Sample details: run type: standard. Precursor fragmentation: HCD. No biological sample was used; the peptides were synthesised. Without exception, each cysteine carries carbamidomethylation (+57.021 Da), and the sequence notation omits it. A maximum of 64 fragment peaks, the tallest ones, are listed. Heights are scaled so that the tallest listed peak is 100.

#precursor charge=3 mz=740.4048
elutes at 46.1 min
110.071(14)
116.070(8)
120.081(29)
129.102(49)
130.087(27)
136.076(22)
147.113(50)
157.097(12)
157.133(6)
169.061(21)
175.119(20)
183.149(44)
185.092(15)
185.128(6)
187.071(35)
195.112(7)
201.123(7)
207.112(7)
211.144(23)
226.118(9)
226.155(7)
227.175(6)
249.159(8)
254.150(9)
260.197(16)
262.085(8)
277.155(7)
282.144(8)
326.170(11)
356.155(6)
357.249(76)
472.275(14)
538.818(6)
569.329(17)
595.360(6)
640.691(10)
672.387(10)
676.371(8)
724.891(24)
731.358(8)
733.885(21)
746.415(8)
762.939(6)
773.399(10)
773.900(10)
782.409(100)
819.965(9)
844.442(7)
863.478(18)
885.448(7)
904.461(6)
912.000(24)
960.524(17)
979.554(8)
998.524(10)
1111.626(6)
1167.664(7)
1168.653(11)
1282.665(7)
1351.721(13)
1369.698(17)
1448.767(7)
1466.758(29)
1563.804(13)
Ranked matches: {"EGLPPSNGILRIQLGSDDPIK": "99%"}
Modifications: none; Molecular formula: C97H163N27O32; Cleavages seen: 12 of 20; Precursor neutral mass: 2218.193 Da; Residues whose order the peaks leave open: E1-G2, G8-Q13, G15-D17
Marked peaks: y1-H2O at 129.10; y1-NH3 at 130.09; y1 at 147.11; b2-H2O at 169.06; b2 at 187.07; y2 at 260.20; b3-H2O at 282.14; int(DPI) at 326.17; int(PSNG) at 356.16; y3 at 357.25; y4 at 472.28; y18³⁺ at 640.69; y7 at 731.36; y14²⁺ at 762.94; y15²⁺ at 819.97; y8 at 844.44; y16²⁺ at 863.48; y17²⁺ at 912.00; y18²⁺ at 960.52